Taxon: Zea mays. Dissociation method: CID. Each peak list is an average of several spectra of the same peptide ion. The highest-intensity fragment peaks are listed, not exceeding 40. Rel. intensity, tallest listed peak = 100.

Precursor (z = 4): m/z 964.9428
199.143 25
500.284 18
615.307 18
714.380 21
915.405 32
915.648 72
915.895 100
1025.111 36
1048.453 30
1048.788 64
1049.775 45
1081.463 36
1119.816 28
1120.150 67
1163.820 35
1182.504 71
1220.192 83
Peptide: VVIGMDVAASEFYSDKDQTYDLNFKEENNDGSQK (60%)
Annotated peaks: [(1048.453, "y27^3"), (1081.463, "y28^3"), (1119.816, "y29^3"), (1182.504, "y31^3"), (1220.192, "y32^3"), (915.405, "y32^4"), (199.143, "b2"), (500.284, "b5"), (615.307, "b6"), (714.380, "b7"), (915.648, "y32^4 M+1"), (915.895, "y32^4 M+2"), (1048.788, "y27^3 M+1"), (1120.150, "y29^3 M+1")]